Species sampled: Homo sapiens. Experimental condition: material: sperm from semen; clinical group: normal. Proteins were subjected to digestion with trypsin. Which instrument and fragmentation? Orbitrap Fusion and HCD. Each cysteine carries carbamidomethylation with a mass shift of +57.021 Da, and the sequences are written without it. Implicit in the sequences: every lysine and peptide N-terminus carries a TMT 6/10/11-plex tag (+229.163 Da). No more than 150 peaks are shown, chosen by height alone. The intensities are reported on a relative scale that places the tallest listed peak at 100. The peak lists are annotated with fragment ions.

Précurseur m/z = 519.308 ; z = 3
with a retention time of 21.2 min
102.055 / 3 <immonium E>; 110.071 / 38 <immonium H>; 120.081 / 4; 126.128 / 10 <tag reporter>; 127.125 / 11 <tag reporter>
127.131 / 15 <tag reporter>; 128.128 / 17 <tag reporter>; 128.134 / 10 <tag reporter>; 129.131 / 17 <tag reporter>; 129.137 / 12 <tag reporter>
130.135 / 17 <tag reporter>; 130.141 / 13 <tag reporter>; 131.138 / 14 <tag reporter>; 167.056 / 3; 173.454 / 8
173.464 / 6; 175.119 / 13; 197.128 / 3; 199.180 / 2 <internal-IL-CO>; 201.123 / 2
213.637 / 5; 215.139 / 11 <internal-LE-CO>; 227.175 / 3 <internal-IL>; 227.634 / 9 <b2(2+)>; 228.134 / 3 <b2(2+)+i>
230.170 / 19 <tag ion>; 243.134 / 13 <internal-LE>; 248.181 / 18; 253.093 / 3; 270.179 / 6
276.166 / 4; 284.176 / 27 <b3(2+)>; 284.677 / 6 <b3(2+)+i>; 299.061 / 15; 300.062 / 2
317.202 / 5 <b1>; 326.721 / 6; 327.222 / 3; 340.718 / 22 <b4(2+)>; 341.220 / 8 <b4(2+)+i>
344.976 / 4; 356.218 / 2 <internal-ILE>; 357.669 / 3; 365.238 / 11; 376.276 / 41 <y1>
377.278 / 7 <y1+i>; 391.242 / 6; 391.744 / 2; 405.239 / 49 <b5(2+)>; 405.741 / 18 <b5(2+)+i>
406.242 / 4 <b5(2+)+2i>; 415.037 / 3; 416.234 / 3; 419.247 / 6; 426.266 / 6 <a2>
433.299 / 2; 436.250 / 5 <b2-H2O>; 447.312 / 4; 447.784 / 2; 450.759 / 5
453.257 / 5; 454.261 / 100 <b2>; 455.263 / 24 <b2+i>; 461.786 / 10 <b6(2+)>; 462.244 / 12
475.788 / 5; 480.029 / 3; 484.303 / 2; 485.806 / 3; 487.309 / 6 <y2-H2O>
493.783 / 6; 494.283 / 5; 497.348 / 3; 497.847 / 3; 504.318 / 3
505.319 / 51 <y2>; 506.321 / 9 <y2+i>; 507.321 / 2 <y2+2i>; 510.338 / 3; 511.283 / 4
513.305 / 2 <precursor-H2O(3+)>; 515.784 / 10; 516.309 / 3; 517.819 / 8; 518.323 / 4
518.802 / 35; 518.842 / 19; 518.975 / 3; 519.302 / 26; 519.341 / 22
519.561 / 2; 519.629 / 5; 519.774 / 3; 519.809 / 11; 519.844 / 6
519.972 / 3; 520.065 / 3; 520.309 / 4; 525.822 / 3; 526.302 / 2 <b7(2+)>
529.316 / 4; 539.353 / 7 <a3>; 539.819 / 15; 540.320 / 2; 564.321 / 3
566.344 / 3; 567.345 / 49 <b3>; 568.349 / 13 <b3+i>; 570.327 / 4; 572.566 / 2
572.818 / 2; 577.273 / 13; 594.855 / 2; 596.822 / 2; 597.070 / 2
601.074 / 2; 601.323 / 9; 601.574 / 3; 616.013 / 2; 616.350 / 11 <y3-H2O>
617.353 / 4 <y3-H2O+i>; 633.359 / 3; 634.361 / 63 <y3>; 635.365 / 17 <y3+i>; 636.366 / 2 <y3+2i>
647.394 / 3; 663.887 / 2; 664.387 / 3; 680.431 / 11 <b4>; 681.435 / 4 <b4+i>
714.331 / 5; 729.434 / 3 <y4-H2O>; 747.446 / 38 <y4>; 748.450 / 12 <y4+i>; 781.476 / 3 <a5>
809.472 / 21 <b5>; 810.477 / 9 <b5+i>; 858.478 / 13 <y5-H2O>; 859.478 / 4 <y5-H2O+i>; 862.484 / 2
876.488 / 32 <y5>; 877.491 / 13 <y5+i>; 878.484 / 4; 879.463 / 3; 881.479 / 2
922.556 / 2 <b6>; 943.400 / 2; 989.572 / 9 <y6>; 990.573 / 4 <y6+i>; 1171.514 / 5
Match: SHILELEEK
Certainty: almost certain
Alternative assignments: none
Modifications: only the fixed ones; Elemental formula: C64[13C]8H120N14[15N]2O21; Monoisotopic mass: 1554.9023 Da; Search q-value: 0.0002; From protein: E3 ubiquitin-protein ligase TRIM38 (TRIM38, O00635); Residues: 228-236; Protein's organism: Homo sapiens; Observed mass: 1554.902 Da; Order not shown by the fragments: none